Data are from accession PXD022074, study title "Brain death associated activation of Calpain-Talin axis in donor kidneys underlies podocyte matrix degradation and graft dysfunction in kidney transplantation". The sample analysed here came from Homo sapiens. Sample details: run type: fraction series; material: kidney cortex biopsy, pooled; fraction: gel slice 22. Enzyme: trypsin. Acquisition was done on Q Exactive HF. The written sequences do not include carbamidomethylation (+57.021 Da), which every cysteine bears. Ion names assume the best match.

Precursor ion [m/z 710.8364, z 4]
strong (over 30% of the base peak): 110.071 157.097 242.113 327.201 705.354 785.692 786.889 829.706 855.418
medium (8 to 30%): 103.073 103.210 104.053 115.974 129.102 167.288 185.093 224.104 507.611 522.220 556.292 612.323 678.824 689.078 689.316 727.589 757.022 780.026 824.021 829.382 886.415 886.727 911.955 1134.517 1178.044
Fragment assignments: y10^2 (612.32), y12^2 +AD (705.35), y13^2 +Y (786.89), y14^2 +H (855.42), y15^2 +L (911.96), y19^2 (1134.52), y20^2 +S (1178.04), y20^3 (785.69), y21^3 +M (829.38), y24^4 +PGL (689.08), b2 +SP (185.09), b3 +G (242.11), b3-H2O (224.10), a2 (157.10), M immonium (104.05), H immonium (110.07)
ID: SPGLMSEDSNLHYADIQVCSRPHAR, 90%
PTMs: only the fixed ones; Molecular formula: C118H186N38O40S2; Monoisotopic mass: 2839.3130 Da; Error: +1.2 ppm; Backbone bonds with an ion: 11 of 24; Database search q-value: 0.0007; Source protein: Uncharacterized protein C11orf52 (C11orf52, Q96A22); Species: Homo sapiens; Neutral mass: 2839.316 Da